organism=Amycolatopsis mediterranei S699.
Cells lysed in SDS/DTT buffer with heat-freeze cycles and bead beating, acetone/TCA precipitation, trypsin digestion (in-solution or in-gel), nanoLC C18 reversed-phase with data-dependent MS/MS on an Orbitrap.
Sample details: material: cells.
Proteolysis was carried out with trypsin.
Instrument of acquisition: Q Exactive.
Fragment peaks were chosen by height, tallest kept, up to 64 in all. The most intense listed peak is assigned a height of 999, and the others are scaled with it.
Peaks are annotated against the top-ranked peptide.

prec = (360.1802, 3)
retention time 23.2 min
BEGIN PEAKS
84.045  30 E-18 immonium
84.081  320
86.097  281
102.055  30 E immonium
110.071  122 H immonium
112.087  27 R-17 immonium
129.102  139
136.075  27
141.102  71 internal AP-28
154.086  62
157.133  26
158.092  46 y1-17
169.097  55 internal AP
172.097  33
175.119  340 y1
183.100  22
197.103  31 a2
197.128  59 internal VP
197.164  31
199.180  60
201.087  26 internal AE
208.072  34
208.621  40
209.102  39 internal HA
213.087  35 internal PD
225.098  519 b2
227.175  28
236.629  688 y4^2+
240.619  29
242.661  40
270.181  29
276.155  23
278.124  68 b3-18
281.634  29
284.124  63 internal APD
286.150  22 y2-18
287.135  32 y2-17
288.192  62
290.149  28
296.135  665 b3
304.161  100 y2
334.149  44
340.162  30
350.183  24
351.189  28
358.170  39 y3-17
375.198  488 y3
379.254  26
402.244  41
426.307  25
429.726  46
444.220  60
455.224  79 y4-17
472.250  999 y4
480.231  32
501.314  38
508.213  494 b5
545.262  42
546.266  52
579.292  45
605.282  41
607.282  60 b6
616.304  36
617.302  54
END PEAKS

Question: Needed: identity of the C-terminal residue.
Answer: Arginine, i.e. R.

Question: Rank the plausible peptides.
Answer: SHAPDVPAER
ID confidence: 99%
Alternatives: none found

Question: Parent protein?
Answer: Malate dehydrogenase (mdh, A0A9R0NYX6), residues 143 to 152.

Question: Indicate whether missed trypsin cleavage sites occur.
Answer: Count: 0.